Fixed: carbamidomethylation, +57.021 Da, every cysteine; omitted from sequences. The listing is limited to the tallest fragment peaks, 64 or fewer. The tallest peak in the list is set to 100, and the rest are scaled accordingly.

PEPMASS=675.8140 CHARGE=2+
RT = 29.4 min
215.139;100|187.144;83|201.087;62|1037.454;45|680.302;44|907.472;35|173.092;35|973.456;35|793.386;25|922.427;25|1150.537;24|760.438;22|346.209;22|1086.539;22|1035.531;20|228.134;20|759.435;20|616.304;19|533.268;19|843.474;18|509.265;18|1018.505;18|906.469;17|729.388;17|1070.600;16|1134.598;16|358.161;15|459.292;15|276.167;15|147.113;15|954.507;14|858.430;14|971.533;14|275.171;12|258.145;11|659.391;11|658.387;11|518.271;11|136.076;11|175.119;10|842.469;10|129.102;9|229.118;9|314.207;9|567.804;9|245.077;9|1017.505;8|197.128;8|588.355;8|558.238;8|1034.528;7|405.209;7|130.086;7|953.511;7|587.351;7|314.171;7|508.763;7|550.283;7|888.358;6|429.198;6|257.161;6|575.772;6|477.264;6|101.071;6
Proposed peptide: AELDEIM[Oxidation]QETR [near certain]
Mass error: +0.1 ppm
Share of listed intensity explained: 40%
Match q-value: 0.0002
Interpreted peaks:
215.139;100 ?|187.144;83 ?|201.087;62 b2|1037.454;45 y8|680.302;44 y5|907.472;35 ?|173.092;35 a2|973.456;35 y8-CH4SO|793.386;25 y6|922.427;25 y7|1150.537;24 y9|760.438;22 ?|346.209;22 ?|1086.539;22 y9-CH4SO|1035.531;20 ?|228.134;20 ?|759.435;20 ?|616.304;19 y5-CH4SO|533.268;19 y4|843.474;18 ?|509.265;18 ?|1018.505;18 ?|906.469;17 ?|729.388;17 y6-CH4SO|1070.600;16 ?|1134.598;16 ?|358.161;15 int(ELD)|459.292;15 ?|276.167;15 y2|147.113;15 ?|954.507;14 ?|858.430;14 y7-CH4SO|971.533;14 ?|275.171;12 ?|258.145;11 ?|659.391;11 ?|658.387;11 ?|518.271;11 ?|136.076;11 ?|175.119;10 y1|842.469;10 ?|129.102;9 ?|229.118;9 ?|314.207;9 ?|567.804;9 ?|245.077;9 ?|1017.505;8 ?|197.128;8 ?|588.355;8 ?|558.238;8 b5|1034.528;7 ?|405.209;7 y3|130.086;7 ?|953.511;7 ?|587.351;7 ?|314.171;7 b3|508.763;7 ?|550.283;7 ?|888.358;6 ?|429.198;6 b4|257.161;6 ?|575.772;6 y9 2+|477.264;6 ?|101.071;6 immonium Q
Probably co-isolated: TLVQM[Oxidation]TAQLAQK, charge 2, m/z 674.37; its peaks: y1 147.113, b2 215.139, y2 275.171, b3 314.207, y3 346.209, y4 459.292, y5 587.351, y6 658.387, y7 759.435, y8 906.469, y9 1034.528

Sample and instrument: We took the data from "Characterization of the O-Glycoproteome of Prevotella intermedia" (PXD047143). Derived from Prevotella intermedia ATCC 25611 = DSM 20706. Experimental condition: strain: ATCC 25611. Enzyme used for proteolysis: trypsin. Spectra were acquired by HCD fragmentation; the instrument was Orbitrap Fusion Lumos.